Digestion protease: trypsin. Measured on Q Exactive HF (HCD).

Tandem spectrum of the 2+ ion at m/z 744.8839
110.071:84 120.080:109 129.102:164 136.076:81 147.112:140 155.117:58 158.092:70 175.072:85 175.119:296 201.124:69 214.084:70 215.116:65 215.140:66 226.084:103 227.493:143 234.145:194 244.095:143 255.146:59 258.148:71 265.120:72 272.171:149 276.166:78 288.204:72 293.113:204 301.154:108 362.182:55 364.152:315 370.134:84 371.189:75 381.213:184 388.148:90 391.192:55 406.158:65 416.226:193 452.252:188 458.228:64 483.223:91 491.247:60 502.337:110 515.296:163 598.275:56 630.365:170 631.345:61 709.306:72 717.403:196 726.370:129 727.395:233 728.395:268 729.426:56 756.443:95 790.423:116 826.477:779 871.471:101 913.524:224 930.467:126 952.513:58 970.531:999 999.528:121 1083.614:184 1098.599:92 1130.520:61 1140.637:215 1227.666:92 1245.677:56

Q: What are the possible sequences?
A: SSSSGLGSPTIVGSPR
Probability correct: 0.99
Other candidates: nothing close

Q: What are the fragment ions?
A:
158.09 y1-NH3
175.07 b2
175.12 y1
215.14 int TI
244.10 b3-H2O
255.15 y2-NH3
272.17 y2
388.15 b5-H2O
406.16 b5
416.23 y4
515.30 y5
729.43 y7
826.48 y8
952.51 y10-H2O
970.53 y10
1083.61 y11
1140.64 y12
1227.67 y13